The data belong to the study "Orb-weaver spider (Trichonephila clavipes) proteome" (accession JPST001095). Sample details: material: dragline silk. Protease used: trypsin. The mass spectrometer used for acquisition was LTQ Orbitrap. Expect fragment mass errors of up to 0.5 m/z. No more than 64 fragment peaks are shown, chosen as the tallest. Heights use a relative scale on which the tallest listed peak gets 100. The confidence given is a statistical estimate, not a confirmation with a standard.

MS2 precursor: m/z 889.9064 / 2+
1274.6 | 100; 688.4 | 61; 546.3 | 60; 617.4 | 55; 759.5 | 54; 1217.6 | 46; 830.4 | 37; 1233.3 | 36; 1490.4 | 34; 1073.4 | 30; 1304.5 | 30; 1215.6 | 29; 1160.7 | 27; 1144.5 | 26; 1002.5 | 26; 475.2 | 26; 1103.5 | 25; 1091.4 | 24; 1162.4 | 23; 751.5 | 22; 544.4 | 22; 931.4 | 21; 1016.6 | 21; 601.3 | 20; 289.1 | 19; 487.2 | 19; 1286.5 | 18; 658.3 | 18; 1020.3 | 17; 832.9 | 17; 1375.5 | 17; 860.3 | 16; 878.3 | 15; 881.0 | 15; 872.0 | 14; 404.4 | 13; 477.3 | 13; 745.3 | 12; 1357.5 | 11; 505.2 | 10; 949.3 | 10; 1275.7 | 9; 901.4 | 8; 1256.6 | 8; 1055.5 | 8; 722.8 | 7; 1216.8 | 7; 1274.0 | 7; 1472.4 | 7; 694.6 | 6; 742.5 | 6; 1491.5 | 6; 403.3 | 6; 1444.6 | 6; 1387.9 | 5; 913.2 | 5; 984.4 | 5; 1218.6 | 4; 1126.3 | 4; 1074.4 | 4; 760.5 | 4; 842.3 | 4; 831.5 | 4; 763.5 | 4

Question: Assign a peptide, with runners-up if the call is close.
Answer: GGYGGLGGGSDAAAAAAADGGR (99%)

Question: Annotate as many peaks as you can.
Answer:
| m/z | ion |
|---|---|
| 1274.6 | y16 |
| 688.4 | y8 |
| 546.3 | y6 |
| 617.4 | y7 |
| 759.5 | y9 |
| 1217.6 | y15 |
| 830.4 | y10 |
| 1233.3 | b16 |
| 1490.4 | b19 |
| 1073.4 | b14-H2O |
| 1304.5 | b17 |
| 1215.6 | b16-H2O |
| 1160.7 | y14 |
| 1144.5 | b15-H2O |
| 1002.5 | b13-H2O |
| 475.2 | y5 |
| 1103.5 | y13 |
| 1091.4 | b14 |
| 1162.4 | b15 |
| 751.5 | y19++ |
| 544.4 | b7-H2O |
| 931.4 | b12-H2O |
| 1016.6 | y12 |
| 601.3 | b8-H2O |
| 289.1 | y3 |
| 487.2 | b6-H2O |
| 1286.5 | b17-H2O |
| 658.3 | b9-H2O |
| 1020.3 | b13 |
| 832.9 | y20++ |
| 1375.5 | b18 |
| 860.3 | b11-H2O |
| 878.3 | b11 |
| 881.0 | precursor-H2O++ |
| 404.4 | y4 |
| 477.3 | a6 |
| 745.3 | b10-H2O |
| 1357.5 | b18-H2O |
| 505.2 | b6 |
| 949.3 | b12 |
| 1275.7 | y16 M+1 |
| 901.4 | y11 |
| 1256.6 | y16-H2O |
| 722.8 | y18++ |
| 694.6 | y17++ |
| 1491.5 | b19 M+1 |
| 1444.6 | y18 |
| 1387.9 | y17 |
| 1218.6 | y15 M+1 |
| 1074.4 | b14-H2O M+1 |
| 760.5 | y9 M+1 |
| 831.5 | y10 M+1 |
| 763.5 | b10 |

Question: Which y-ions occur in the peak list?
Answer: y3, y4, y5, y6, y7, y8, y9, y10, y11, y12, y13, y14, y15, y16, y17, y18, y19 and y20.